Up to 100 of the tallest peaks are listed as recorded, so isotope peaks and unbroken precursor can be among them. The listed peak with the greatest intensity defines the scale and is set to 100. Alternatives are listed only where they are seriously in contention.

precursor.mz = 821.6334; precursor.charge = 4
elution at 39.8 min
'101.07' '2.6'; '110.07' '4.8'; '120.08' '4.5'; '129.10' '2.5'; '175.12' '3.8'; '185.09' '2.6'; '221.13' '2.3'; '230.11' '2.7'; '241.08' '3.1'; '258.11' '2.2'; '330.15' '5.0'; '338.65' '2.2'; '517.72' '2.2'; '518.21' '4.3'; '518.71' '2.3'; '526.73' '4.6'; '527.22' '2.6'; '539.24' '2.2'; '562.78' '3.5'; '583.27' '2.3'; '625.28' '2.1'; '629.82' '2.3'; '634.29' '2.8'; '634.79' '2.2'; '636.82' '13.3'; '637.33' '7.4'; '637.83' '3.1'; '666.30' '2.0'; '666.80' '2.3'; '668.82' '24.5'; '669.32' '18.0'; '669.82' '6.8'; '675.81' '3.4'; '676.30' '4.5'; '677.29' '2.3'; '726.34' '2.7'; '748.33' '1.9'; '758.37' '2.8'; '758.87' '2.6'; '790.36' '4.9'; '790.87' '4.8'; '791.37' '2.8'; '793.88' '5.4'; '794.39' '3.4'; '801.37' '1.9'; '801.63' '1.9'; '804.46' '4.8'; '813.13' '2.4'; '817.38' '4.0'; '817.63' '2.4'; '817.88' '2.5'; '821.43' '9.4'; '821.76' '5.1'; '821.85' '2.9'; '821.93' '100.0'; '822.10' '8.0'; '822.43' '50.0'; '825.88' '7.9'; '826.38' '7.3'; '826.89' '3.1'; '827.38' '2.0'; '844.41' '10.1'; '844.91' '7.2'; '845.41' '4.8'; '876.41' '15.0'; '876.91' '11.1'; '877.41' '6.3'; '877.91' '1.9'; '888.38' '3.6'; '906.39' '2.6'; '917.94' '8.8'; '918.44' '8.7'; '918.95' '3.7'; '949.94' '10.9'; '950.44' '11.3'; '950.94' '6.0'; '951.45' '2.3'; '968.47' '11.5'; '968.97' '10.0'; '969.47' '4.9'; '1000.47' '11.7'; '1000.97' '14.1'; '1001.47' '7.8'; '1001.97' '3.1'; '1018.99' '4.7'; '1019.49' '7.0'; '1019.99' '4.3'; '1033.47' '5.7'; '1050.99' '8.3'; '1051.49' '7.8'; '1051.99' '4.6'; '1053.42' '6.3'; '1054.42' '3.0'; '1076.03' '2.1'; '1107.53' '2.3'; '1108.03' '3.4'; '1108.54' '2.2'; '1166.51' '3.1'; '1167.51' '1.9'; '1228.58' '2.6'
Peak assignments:
m/z 175.12: y1
m/z 968.47: y7
m/z 562.78: y8(2+)
m/z 668.82: y10(2+)
m/z 726.34: y11(2+)
m/z 790.36: y12(2+)
m/z 825.88: y13(2+)
m/z 876.41: y14(2+)
m/z 949.94: y15(2+)
m/z 1000.47: y16(2+)
m/z 1050.99: y17(2+)
m/z 1107.53: y18(2+)
m/z 258.11: b2
m/z 817.38: b15(2+)
m/z 636.82: y10-CH4SO(2+)
m/z 758.37: y12-CH4SO(2+)
m/z 793.88: y13-CH4SO(2+)
m/z 844.41: y14-CH4SO(2+)
m/z 917.94: y15-CH4SO(2+)
m/z 1018.99: y17-CH4SO(2+)
m/z 241.08: b2-NH3
m/z 539.24: b5-H2O
m/z 676.30: b6-H2O
m/z 677.29: b6-NH3
m/z 338.65: b6-H2O(2+)
m/z 748.33: b7-NH3
m/z 906.39: b9-NH3
m/z 1053.42: b10-NH3
m/z 526.73: b10-H2O(2+)
m/z 1166.51: b11-NH3
m/z 583.27: b11-H2O(2+)
m/z 634.29: b12-NH3(2+)
m/z 101.07: a1
m/z 230.11: a2
m/z 110.07: imm. H
m/z 120.08: imm. F
m/z 527.22: b10-H2O(2+) 13C
m/z 634.79: b12-NH3(2+) 13C
m/z 637.33: y10-CH4SO(2+) 13C
m/z 637.83: y10-CH4SO(2+) 13C2
m/z 669.32: y10(2+) 13C
m/z 669.82: y10(2+) 13C2
m/z 758.87: y12-CH4SO(2+) 13C
m/z 790.87: y12(2+) 13C
m/z 791.37: y12(2+) 13C2
m/z 794.39: y13-CH4SO(2+) 13C
m/z 817.88: b15(2+) 13C
m/z 826.38: y13(2+) 13C
m/z 826.89: y13(2+) 13C2
m/z 827.38: y13(2+) 13C3
m/z 844.91: y14-CH4SO(2+) 13C
m/z 845.41: y14-CH4SO(2+) 13C2
m/z 876.91: y14(2+) 13C
m/z 877.41: y14(2+) 13C2
m/z 877.91: y14(2+) 13C3
m/z 918.44: y15-CH4SO(2+) 13C
m/z 918.95: y15-CH4SO(2+) 13C2
m/z 950.44: y15(2+) 13C
m/z 950.94: y15(2+) 13C2
m/z 951.45: y15(2+) 13C3
m/z 969.47: y7 13C
m/z 1000.97: y16(2+) 13C
m/z 1001.47: y16(2+) 13C2
m/z 1001.97: y16(2+) 13C3
m/z 1019.49: y17-CH4SO(2+) 13C
m/z 1019.99: y17-CH4SO(2+) 13C2
m/z 1051.49: y17(2+) 13C
m/z 1051.99: y17(2+) 13C2
m/z 1054.42: b10-NH3 13C
m/z 1108.03: y18(2+) 13C
m/z 1108.54: y18(2+) 13C2
m/z 1167.51: b11-NH3 13C
Proposed peptides:
1. QEEGLHAGTM(ox)LTTFTAQDPDRYM(ox)QQNIR, 90%
Chemical formula: C137H215N41O49S2 | Monoisotopic mass: 3282.5034 Da | Share of listed intensity explained: 62% | Cleavages seen: 13 of 27 | Measured neutral mass: 3282.504 Da

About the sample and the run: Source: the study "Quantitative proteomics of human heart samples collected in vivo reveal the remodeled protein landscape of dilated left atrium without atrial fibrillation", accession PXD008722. Organism: Homo sapiens. Sample details: material: right atrium biopsy; clinical group: mitral valve regurgitation; fraction: 12. The peptides result from digestion with trypsin. The instrument in this experiment was Q Exactive; ions were fragmented by HCD.